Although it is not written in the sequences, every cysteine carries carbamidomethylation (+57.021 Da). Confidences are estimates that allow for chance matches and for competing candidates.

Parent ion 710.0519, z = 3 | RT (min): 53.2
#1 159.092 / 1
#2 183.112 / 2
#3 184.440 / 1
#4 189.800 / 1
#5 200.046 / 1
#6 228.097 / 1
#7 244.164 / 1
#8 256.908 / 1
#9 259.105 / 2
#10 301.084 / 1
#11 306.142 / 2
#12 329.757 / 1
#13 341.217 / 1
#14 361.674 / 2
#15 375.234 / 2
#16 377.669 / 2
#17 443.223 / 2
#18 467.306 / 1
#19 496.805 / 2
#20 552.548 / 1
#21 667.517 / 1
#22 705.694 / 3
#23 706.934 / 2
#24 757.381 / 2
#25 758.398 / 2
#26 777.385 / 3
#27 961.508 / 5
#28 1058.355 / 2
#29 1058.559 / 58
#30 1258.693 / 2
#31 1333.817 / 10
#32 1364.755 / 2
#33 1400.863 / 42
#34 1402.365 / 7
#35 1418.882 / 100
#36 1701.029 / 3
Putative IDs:
1) NSGLASQVISLPPFQVDLSR	45%
2) NSGLASQVISIPPFQVDLSR	45%
Explained peaks, assuming the first: {"y9": 1058.559, "y8": 961.508, "y11": 1258.693, "y3": 375.234, "b5": 443.223, "b8": 757.381, "b3": 259.105, "int. QVI": 341.217}

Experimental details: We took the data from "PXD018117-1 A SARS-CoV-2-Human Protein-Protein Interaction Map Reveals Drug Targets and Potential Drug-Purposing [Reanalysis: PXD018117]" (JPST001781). Proteins were subjected to digestion with trypsin. Mass spectrometer: Q Exactive Plus.